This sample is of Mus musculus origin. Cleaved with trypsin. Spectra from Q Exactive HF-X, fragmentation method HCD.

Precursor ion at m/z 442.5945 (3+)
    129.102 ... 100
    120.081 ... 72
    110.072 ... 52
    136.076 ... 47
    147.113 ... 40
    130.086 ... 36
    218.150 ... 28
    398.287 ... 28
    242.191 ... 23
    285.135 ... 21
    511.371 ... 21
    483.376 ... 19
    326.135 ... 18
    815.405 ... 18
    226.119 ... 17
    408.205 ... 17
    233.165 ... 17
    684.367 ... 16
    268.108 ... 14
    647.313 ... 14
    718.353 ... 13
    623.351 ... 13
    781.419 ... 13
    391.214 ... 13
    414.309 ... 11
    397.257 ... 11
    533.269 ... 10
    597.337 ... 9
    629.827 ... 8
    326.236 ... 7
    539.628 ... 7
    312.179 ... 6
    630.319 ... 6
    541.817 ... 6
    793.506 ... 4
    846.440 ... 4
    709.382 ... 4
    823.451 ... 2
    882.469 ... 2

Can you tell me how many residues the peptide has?
It has 11 residues.

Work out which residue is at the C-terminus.
Lysine [K].

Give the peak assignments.
y1 +K: 147.11
y2 +A: 218.15
y4 +WE: 533.27
y5 +N: 647.31
y6 +A: 718.35
y7 +P: 815.41
y7++: 408.21
b3 +RLK: 398.29
b4 +L: 511.37
b7 +PAN: 793.51
b7++: 397.26
y1-H2O: 129.10
y1-NH3: 130.09
a4: 483.38

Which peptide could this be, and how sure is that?
RLKLPANWEAK
ID confidence: 99%

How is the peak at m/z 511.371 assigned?
That's b4 at m/z 511.371, in other words the first 4 residues (RLKL), charge 1+.

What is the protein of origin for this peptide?
Pre-mRNA-splicing factor SYF2 (Syf2, Q9D198), residues 60 to 70.